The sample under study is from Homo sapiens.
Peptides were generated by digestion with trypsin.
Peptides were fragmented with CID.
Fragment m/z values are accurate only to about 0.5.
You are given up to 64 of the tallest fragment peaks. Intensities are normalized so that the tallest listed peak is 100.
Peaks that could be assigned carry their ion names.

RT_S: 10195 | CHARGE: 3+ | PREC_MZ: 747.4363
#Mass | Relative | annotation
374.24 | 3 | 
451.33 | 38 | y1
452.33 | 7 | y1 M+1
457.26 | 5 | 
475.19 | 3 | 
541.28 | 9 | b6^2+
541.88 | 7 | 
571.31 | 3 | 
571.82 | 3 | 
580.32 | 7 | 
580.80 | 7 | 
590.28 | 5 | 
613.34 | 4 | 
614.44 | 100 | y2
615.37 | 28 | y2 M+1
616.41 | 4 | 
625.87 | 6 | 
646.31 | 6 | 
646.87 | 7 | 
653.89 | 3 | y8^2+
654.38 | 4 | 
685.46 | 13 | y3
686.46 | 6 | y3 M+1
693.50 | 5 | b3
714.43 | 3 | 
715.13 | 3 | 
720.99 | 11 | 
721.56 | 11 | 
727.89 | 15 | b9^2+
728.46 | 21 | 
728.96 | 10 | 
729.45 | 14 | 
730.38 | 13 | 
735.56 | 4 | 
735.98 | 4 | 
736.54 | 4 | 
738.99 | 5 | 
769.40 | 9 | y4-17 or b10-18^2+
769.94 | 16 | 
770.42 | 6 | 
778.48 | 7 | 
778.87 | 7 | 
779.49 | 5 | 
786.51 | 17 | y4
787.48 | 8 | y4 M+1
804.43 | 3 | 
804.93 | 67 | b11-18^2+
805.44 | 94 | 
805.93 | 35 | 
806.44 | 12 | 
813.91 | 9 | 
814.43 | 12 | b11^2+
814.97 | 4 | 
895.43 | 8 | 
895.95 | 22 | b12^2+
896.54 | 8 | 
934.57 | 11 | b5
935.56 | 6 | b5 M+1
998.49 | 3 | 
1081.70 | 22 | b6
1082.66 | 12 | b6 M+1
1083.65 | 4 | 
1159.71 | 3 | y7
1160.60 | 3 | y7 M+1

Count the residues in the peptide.
Length: 13 residues.

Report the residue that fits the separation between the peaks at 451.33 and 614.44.
Difference 163.11, in line with tyrosine (Y) (residue mass 163.06).

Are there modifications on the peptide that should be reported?
Yes, namely a TMTpro tag on the N-terminus and a TMTpro tag on K13.

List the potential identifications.
[+304.2071]-IFQIQFPLYTAYK[+304.2071]
Est. probability: 0.99

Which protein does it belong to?
Ubiquitin carboxyl-terminal hydrolase 34 (USP34, Q70CQ2), residues 164 to 176.